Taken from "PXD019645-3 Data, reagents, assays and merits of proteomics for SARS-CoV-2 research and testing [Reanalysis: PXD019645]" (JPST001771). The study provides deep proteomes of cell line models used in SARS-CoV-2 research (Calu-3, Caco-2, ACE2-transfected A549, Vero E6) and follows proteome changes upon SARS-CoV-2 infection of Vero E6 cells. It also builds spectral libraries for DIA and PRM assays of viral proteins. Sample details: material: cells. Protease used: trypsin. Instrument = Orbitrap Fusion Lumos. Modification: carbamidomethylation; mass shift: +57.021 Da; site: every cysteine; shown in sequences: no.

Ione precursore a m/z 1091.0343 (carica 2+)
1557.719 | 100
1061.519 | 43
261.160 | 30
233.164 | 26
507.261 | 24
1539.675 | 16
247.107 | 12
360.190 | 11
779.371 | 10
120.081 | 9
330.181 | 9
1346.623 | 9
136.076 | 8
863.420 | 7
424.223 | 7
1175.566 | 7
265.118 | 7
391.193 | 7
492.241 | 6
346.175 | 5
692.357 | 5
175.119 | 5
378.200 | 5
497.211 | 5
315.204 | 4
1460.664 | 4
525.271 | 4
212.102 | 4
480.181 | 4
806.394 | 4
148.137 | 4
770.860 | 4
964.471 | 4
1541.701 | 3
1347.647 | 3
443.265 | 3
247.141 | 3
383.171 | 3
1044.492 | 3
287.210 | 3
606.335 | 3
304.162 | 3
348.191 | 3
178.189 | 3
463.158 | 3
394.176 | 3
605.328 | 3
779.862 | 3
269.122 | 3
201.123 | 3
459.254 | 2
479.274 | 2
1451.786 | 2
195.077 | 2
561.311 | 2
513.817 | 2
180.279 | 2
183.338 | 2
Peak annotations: y1 at 175.119 | y2 at 304.162 | y3 at 391.193 | y4 at 492.241 | y5 at 605.328 | y6 at 692.357 | y7 at 806.394 | y8 at 863.420 | y9 at 964.471 | y10 at 1061.519 | y11 at 1175.566 | y13 at 1346.623 | y14 at 1460.664 | y15 at 1557.719 | y15(2+) at 779.371 | b2 at 261.160 | b3 at 424.223 | b4 at 525.271 | y10-NH3 at 1044.492 | y15-NH3(2+) at 770.860 | b4-H2O at 507.261 | b5-H2O at 606.335 | a2 at 233.164 | int. TV at 201.123 | int. PN at 212.102 | int. YT-H2O at 247.107 | int. YT at 265.118 | int. PNG at 269.122 | int. LYT-H2O at 360.190 | int. LYT at 378.200 | int. PNGNN at 497.211 | immonium F at 120.081 | immonium Y at 136.076
Peptide candidates:
- FLYTVPNGNNPTGNSLTSER: 0.99
Mods: none; Molecular formula: C94H145N27O33; Theoretical neutral mass: 2180.0498 Da; Precursor mass error: +1.9 ppm; Intensity explained: 81%; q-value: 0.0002; Observed mass: 2180.054 Da; Residues whose order the peaks leave open: F1-L2, G8-N9